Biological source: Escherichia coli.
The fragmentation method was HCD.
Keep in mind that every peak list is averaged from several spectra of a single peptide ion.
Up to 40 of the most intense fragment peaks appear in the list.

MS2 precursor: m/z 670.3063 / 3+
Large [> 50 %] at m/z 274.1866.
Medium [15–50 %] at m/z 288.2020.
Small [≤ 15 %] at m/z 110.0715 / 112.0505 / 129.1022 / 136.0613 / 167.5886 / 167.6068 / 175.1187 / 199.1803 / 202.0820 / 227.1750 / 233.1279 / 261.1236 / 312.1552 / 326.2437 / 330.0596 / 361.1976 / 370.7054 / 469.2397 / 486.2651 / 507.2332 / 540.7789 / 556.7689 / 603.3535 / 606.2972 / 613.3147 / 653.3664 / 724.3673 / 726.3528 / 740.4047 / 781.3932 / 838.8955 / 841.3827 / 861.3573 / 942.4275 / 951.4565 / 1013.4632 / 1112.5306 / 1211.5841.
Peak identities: y1 +R 175.12 | y2 +I 288.20 | y5 +LSD 603.35 | y6 +H 740.40 | y6^2 370.71 | y10 1211.58 | y10^2 606.30 | y12^2 +HV 724.37 | y13^2 +N 781.39 | y14^2 +N[Deamidated] 838.90 | b2 +SN 202.08 | b15^2 861.36 | imm H 110.07
Match: SNMN[Deamidated]NHVGYNHHLSDIR
P(correct): 80%
Other possibilities: SNMNN[Deamidated]HVGYNHHLSDIR (20%)
Organism: Escherichia coli